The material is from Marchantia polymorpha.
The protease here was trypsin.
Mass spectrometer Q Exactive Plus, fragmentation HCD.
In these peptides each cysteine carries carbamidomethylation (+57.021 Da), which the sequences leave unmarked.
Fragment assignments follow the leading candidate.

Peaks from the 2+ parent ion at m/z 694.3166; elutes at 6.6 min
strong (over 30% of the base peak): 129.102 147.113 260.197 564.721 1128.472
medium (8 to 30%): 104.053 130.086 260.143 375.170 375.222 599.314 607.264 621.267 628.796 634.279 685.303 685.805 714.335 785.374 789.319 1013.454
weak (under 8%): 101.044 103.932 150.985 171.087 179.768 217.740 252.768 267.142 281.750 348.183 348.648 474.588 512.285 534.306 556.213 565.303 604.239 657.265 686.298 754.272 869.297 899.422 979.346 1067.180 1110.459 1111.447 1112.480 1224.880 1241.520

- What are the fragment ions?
  147.113 y1 | 260.197 y2 | 375.222 y3 | 512.285 y4 | 599.314 y5 | 714.335 y6 | 785.374 y7 | 899.422 y8 | 1013.454 y9 | 1128.472 y10 | 628.796 y11^2 | 260.143 b2 | 375.170 b3 | 789.319 b7 | 564.721 b10^2 | 1241.520 b11 | 621.267 b11^2 | 129.102 y1-18 | 130.086 y1-17 | 1111.447 y10-17 | 657.265 b6-17 | 556.213 b10-17^2 | 685.303 p-18^2 | 685.805 p-17^2 | 104.053 immonium M

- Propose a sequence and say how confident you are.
  MKDNNADSHDIK [0.99]